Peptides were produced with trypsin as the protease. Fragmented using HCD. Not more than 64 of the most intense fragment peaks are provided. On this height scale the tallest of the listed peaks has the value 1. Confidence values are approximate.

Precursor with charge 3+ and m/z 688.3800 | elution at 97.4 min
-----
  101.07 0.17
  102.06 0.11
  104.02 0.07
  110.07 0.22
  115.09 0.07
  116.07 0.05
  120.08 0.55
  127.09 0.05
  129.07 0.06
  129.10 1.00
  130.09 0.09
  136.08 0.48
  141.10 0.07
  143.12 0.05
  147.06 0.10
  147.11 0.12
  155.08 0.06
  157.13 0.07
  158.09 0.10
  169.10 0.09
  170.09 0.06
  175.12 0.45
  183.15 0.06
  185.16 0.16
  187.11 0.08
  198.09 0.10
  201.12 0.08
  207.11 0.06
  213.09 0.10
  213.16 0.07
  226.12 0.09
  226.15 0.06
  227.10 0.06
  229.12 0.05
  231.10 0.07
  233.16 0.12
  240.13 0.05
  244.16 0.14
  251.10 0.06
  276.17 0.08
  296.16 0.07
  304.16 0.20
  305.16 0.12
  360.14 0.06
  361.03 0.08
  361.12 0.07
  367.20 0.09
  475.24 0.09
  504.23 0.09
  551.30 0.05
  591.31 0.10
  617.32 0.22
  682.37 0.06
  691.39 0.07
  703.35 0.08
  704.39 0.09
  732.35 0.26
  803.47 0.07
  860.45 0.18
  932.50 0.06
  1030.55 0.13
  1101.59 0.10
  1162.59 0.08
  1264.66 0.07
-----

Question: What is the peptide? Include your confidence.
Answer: QSKVDKLYAGLKDLAEER [90%]

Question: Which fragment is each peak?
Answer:
101.07: a1
102.06: imm E
136.08: imm Y
158.09: y1-NH3
175.12: y1
198.09: b2-H2O
304.16: y2
551.30: y10 2+
617.32: y5
682.37: p-H2O 3+
732.35: y6
860.45: y7
1030.55: y9
1101.59: y10
1264.66: y11

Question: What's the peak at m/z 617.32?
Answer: The identity of the m/z 617.32 peak is y5: the last 5 residues (LAEER), charge 1+.

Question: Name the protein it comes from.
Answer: Spectrin beta chain, non-erythrocytic 1 (SPTBN1, Q01082), residues 1673 to 1690.

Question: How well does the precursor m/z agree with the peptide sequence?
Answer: That is an error of +6.0 ppm, since the calculated m/z is 688.3759.

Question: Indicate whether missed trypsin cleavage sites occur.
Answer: Yes: after K3, K6 and K12 (3 in all).